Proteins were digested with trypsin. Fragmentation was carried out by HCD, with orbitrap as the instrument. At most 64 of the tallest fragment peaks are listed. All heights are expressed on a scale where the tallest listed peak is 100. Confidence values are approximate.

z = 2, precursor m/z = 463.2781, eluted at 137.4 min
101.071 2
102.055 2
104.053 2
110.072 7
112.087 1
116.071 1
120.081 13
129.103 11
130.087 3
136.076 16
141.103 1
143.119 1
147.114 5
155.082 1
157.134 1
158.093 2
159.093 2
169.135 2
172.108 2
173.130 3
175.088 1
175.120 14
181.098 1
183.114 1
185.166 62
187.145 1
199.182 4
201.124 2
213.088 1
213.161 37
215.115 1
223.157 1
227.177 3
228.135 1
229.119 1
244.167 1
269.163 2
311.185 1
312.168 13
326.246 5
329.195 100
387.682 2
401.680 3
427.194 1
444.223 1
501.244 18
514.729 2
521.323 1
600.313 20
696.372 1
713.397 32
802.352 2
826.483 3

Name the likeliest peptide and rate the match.
VILVGDPGR (confident)

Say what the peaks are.
175.120: y1, 329.195: y3, 444.223: y4, 501.244: y5, 600.313: y6, 713.397: y7, 826.483: y8, 213.161: b2, 326.246: b3, 158.093: y1-NH3, 215.115: y2-NH3, 311.185: y3-H2O, 312.168: y3-NH3, 427.194: y4-NH3, 696.372: y7-NH3, 185.166: a2, 155.082: PG internal, 199.182: IL-CO internal, 213.088: DP internal, 227.177: IL internal, 112.087: Imm-R-NH3

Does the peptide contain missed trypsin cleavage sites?
There are none.

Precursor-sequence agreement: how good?
The calculated m/z comes out at 463.2769, for an error of +2.6 ppm.

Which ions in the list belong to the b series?
b2 and b3.

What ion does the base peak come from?
m/z 329.195 is identified as y3, representing the last 3 residues (PGR), charge 1+.